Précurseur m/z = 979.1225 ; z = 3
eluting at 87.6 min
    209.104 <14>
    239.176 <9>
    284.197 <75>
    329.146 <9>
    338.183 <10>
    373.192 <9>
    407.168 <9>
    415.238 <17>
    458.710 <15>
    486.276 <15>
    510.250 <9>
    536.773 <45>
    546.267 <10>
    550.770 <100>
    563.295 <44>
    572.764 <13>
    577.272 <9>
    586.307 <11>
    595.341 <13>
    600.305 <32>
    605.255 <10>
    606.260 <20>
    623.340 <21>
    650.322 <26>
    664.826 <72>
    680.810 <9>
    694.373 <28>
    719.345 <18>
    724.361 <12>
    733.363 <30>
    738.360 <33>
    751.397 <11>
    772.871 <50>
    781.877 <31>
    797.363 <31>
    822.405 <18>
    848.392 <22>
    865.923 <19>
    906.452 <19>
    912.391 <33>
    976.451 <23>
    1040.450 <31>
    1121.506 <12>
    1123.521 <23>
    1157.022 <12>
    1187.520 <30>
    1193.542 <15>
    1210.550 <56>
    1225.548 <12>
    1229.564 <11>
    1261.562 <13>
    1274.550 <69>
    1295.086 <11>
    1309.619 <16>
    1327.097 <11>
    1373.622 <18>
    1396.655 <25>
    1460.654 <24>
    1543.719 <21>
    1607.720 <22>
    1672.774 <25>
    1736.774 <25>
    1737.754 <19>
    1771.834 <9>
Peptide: AIVMAHAPDH(cam)VEFSVSFQDM(ox)SPQYR
Match confidence: 0.90
Modifications: carbamidomethylation on H10 and oxidation on M20
Precursor mass error: +0.9 ppm
Cleavages seen: 19 of 24
Neutral mass: 2934.346 Da
Peak annotations: 550.770 b(10)^2; 284.197 b(3); 664.826 b(12)^2; 1274.550 y(10); 1210.550 y(10)-CH4SO; 772.871 b(14)-H2O^2; 563.295 y(4); 912.391 y(7); 738.360 b(13)^2; 600.305 b(11)^2; 781.877 b(14)^2; 1040.450 y(8); 797.363 y(6); 1187.520 y(9); 733.363 y(6)-CH4SO; 694.373 b(7); 650.322 y(5); 1736.774 y(14); 1396.655 y(12)-CH4SO; 1672.774 y(14)-CH4SO; 1460.654 y(12); 976.451 y(8)-CH4SO; 1123.521 y(9)-CH4SO; 848.392 y(7)-CH4SO; 1607.720 y(13); 623.340 b(6); 1543.719 y(13)-CH4SO; 865.923 b(16)-H2O^2; 906.452 b(9); 822.405 b(15)-H2O^2; 1373.622 y(11); 415.238 b(4); 1309.619 y(11)-CH4SO; 486.276 b(5); 1193.542 y(20)-CH4SO^2; 209.104 int AH; 595.341 a(6); 1225.548 y(20)^2; 1121.506 y(18)^2; 1157.022 y(19)^2; 546.267 y(4)-NH3; 338.183 y(2); 407.168 int PDH(cam); 1771.834 y(15)-CH4SO

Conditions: The biological material was derived from Bombyx mori. Experimental condition: material: whole animal; time: egg, freshly laid (white); stage: egg. The peptides result from digestion with trypsin. Which instrument and fragmentation? Orbitrap Exploris 480 and HCD.